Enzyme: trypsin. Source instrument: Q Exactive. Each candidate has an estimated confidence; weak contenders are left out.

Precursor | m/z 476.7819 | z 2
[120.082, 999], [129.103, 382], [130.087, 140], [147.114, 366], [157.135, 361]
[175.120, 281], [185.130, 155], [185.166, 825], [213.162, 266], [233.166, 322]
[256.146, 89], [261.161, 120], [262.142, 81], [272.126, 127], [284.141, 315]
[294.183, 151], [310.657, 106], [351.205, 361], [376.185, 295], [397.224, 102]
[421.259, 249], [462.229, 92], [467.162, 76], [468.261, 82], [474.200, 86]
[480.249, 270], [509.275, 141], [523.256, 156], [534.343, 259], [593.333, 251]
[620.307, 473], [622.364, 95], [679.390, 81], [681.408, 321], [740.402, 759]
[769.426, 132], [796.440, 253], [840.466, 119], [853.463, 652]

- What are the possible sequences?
  VIFIEGFK, probability 99%

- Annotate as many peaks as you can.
  120.082  imm(F)
129.103  y1-H2O
130.087  y1-NH3
147.114  y1
185.166  a2
213.162  b2
233.166  int IF-CO
261.161  int IF
294.183  y2
351.205  y3
480.249  y4
593.333  y5
740.402  y6